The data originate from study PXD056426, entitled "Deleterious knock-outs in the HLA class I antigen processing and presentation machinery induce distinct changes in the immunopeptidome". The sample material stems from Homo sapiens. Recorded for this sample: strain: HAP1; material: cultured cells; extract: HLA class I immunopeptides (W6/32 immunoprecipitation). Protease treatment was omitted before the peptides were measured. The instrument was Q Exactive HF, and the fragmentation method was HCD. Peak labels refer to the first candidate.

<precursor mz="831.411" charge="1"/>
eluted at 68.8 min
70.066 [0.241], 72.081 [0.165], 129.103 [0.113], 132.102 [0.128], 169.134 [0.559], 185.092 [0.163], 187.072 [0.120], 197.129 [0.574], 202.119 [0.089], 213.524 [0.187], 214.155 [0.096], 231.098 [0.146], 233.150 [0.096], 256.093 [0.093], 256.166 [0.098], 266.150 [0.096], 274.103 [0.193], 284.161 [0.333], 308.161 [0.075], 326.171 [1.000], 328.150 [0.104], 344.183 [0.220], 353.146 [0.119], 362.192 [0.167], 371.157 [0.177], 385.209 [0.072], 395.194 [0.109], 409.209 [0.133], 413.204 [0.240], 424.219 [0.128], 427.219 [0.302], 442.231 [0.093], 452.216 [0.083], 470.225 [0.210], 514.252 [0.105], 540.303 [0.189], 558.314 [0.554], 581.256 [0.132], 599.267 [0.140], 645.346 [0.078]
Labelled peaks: y(1) (132.10), y(2) (233.15), y(3) (362.19), y(5) (558.31), y(6) (645.35), b(2) (187.07), b(3) (274.10), b(4) (371.16), b(5) (470.23), b(6) (599.27), y(3)-18 (344.18), y(5)-18 (540.30), b(4)-18 (353.15), b(5)-18 (452.22), b(6)-18 (581.26), a(5) (442.23), internal-SPV-18 (266.15), internal-SPV (284.16), internal-PVE-18 (308.16), internal-PVE (326.17), internal-ESPV (413.20), internal-PVET (427.22), imm P (70.07), imm V (72.08)
Best match: GESPVETL, probability 99%
Monoisotopic mass: 830.4022 Da; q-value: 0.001; From protein: SANT and BTB domain regulator of class switch recombination (SANBR, Q6NSI8); Stretches of unproven order: G1-E2